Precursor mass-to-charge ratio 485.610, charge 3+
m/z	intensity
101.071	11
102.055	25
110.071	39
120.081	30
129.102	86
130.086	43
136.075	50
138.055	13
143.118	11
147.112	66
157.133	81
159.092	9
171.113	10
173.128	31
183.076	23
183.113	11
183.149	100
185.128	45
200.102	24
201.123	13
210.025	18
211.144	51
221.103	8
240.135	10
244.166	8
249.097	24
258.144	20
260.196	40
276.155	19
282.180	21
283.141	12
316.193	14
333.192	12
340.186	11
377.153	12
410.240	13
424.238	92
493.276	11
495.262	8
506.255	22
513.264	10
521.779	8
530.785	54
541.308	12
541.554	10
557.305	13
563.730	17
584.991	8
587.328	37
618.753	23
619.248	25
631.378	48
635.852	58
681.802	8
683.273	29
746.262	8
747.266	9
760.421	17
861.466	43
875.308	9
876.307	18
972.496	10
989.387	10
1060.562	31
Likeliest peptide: LAPLAQTEGGKEIK
Confidence: firm
Mods: none | Calculated mass: 1453.8140 Da | Explained intensity: 51% | Backbone bonds with an ion: 9 of 13 | Source protein: Ankyrin-3 (ANK3, Q12955) | Position in protein: 3077-3090 | Order not shown by the fragments: L1-A2, G9-E12
Fragment matches:
| m/z | ion |
|---|---|
| 147.11 | y1 +K |
| 260.20 | y2 +I |
| 631.38 | y6 |
| 316.19 | y6^2+ |
| 760.42 | y7 +E |
| 861.47 | y8 +T |
| 495.26 | y9^2+ +Q |
| 1060.56 | y10 +A |
| 530.79 | y10^2+ |
| 587.33 | y11^2+ +L |
| 635.85 | y12^2+ +P |
| 424.24 | y12^3+ |
| 185.13 | b2 +LA |
| 282.18 | b3 +P |
| 129.10 | y1-H2O |
| 130.09 | y1-NH3 |
| 972.50 | y9-NH3 |
| 521.78 | y10-H2O^2+ |
| 157.13 | a2 |
| 410.24 | PLAQ internal |
| 101.07 | Q immonium |
| 102.06 | E immonium |

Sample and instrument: The specimen is from Homo sapiens. Sample conditions: material: brain; extract: sarkosyl-insoluble fraction; clinical group: Parkinson's disease; method: label-free LC-MS/MS, Q Exactive Plus. Proteins were proteolysed with trypsin. The spectra were recorded with HCD fragmentation.